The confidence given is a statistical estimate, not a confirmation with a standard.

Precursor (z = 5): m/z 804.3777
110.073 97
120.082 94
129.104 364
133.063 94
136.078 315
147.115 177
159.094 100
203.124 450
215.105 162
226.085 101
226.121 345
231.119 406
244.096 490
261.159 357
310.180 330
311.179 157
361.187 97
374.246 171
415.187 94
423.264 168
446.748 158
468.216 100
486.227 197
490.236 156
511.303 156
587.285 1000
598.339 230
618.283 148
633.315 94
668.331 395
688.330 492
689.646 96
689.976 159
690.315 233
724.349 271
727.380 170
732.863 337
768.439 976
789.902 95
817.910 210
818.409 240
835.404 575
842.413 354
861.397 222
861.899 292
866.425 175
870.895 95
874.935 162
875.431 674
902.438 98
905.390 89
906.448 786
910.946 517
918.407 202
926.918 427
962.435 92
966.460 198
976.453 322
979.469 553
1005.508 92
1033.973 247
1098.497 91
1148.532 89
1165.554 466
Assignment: QEVQRLTRAC[Carbamidomethyl]HQAM[Oxidation]MVDQANGIEAVWHDESHLNK
Confidence: uncertain
Not ruled out: QEVQRLTRAC[Carbamidomethyl]HQAMM[Oxidation]VDQANGIEAVWHDESHLNK (uncertain)
Localization is not certain.
Precursor neutral mass: 4016.852 Da
Interpreted peaks for the leading candidate: y1 at 147.115, y2 at 261.159, y3 at 374.246, y4 at 511.303, y5 at 598.339, y6 at 727.380, y7 at 842.413, y8 at 979.469, y8++ at 490.236, y9 at 1165.554, y11++ at 668.331, y12++ at 732.863, y14++ at 817.910, y15++ at 874.935, y18+++ at 688.330, b13++ at 789.902, y1-H2O at 129.104, y8-NH3 at 962.435, y9-NH3 at 1148.532, y12-NH3++ at 724.349, y15-NH3++ at 866.425, b4-NH3 at 468.216, immonium H at 110.073, immonium W at 159.094, y14++ isotope at 818.409

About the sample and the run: This sample is of Homo sapiens origin. Fragmentation was done with HCD.